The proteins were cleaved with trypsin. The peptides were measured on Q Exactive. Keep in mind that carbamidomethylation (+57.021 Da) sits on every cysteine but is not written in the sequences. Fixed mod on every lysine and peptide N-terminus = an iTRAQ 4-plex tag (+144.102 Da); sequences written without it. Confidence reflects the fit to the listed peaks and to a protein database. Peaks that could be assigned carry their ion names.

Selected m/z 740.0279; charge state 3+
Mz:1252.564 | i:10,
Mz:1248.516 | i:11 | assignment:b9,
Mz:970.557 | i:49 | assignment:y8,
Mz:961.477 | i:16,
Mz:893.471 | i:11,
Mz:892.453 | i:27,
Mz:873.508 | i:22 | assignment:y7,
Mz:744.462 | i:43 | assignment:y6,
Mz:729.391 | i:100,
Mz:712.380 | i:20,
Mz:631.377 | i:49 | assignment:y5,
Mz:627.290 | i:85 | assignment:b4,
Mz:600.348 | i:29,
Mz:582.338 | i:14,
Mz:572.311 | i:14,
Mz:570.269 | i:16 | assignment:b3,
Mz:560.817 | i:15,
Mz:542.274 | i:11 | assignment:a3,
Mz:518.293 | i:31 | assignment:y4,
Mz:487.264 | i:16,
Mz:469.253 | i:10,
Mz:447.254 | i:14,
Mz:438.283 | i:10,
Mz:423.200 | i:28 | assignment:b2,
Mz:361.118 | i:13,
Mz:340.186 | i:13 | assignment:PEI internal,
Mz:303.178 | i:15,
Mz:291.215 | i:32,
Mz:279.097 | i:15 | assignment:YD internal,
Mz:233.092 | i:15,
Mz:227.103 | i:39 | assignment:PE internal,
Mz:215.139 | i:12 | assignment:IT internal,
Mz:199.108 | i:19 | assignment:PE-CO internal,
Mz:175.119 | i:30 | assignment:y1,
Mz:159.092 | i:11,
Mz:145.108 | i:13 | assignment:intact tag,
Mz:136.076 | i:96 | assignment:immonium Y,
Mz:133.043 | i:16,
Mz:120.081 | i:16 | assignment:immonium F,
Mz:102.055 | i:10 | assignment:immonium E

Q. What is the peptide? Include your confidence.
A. YDFGIYDDDPEIITLER (99%)

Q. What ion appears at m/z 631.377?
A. What appears at m/z 631.377 is y5, namely the last 5 residues (ITLER), charge 1+.